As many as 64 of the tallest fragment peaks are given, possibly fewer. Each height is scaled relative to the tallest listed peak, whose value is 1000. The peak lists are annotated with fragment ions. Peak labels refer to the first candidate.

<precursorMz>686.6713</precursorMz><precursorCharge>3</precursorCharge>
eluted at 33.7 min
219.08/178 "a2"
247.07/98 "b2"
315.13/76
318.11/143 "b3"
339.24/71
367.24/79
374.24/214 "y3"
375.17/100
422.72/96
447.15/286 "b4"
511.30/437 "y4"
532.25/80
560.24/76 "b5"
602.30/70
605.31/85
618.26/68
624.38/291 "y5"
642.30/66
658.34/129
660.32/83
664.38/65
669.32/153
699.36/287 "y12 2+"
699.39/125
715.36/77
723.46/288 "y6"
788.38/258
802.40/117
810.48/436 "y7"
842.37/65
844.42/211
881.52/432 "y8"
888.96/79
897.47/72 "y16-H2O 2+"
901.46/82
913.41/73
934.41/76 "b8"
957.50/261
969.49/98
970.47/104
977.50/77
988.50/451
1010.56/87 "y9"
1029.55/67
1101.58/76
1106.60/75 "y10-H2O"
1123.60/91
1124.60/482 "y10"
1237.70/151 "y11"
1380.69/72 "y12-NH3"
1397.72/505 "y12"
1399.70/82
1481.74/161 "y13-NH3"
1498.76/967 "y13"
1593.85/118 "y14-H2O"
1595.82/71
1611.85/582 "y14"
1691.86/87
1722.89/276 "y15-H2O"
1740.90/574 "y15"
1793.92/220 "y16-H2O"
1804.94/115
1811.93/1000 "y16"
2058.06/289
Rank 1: DMAELTC(cam)LNEASVLHNLK (confident, 99%)
Modified residues: carbamidomethylation on C7; Error: -0.0 ppm; Cleavages seen: 14 of 17; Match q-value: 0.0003; Peptide ends: one end was not made by the enzyme; Order not fixed by the main ion series: D1-M2, N16-K18

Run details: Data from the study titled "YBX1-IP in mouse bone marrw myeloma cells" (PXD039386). The origin of the sample is Mus musculus. Sample details: material: bone marrow myeloma cells; treatment: immunoprecipitation with anti-YBX1 antibody; extract: YBX1 immunoprecipitate, in-gel trypsin digest. The peptides come from proteins digested with trypsin. Instrument = Q Exactive HF; fragmentation = CID.